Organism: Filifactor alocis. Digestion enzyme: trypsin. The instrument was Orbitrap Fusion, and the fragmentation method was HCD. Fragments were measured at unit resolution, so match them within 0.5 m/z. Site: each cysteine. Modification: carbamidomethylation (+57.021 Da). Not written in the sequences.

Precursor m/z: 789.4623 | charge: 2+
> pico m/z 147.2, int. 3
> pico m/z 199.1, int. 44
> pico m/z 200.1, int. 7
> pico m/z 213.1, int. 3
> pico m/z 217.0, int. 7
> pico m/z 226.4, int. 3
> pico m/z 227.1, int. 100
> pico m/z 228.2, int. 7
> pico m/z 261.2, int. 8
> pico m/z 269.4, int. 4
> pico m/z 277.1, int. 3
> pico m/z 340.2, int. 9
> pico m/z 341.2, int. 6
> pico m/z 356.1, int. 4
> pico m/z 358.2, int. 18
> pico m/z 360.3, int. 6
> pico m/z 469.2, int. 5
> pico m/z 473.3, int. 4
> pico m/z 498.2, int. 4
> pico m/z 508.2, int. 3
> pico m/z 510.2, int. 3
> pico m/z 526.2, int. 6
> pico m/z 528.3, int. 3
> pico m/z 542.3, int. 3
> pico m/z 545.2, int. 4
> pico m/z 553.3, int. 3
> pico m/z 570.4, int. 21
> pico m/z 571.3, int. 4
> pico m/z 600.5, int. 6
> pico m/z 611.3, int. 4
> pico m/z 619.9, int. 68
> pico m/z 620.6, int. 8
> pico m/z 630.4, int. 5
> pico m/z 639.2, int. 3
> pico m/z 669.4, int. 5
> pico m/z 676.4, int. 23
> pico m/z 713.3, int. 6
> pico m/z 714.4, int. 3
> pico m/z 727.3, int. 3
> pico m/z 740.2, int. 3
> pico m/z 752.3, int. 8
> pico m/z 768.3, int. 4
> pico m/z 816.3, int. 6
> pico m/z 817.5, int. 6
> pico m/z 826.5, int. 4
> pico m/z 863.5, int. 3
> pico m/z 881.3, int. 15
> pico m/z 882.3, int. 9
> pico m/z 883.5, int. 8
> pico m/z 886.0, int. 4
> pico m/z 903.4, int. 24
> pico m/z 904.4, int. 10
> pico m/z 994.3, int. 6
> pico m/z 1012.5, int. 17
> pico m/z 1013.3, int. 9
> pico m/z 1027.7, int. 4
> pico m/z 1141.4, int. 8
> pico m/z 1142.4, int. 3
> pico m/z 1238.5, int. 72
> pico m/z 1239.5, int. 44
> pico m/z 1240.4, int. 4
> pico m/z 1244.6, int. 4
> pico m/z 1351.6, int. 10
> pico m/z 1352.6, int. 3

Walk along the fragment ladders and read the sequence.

The precursor at m/z 789.4623, charge 2+, has a neutral mass of 1576.910 Da.

y ladder, read from the C-terminal end, beginning with water plus a proton (19.018):
y1 147.2: +128.2 = K/Q
y2 261.2: +114.0 = N
y3 358.2: +97.0 = P
y? 713.3: +355.1 = an unread stretch
y? 826.5: +113.2 = L/I
y? 1012.5: +186.0 = a gap that may be W, or A + D, or E + G, or S + V (this step gives no order)
y? 1141.4: +128.9 = E
y? 1238.5: +97.1 = P
y? 1351.6: +113.1 = L/I
Whole peptide (MH+) minus the last y ion: 226.3 = a gap that may be E + P, or L/I + L/I (this step gives no order)

b ions: N-terminus first, starting mass one proton (1.007):
b2 227.1: +226.1 = a gap that may be E + P, or L/I + L/I (this step gives no order)
b3 340.2: +113.1 = L/I
b? 752.3: +412.1 = an unread stretch

Partial sequence: (226.1 Da)LPE(186.0 Da)L(355.1 Da)PN(K/Q). Each L may be isoleucine.

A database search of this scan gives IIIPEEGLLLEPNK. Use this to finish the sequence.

226.1 = II (calculated 226.168)
186.0 = EG (calculated 186.064)
355.1 = LLE (calculated 355.211)
Its calculated mass is 1576.908 Da, and the precursor gives 1576.910.

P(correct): 99%
Interpreted peaks: 147.2 is y1, 199.1 is a2, 227.1 is b2, 261.2 is y2, 340.2 is b3, 358.2 is y3, 469.2 is y4-H2O, 619.9 is y11(2+), 676.4 is y12(2+), 713.3 is y6, 714.4 is y6+i, 752.3 is b7, 826.5 is y7, 1012.5 is y9, 1013.3 is y9+i, 1141.4 is y10, 1142.4 is y10+i, 1238.5 is y11, 1239.5 is y11+i, 1351.6 is y12, 1352.6 is y12+i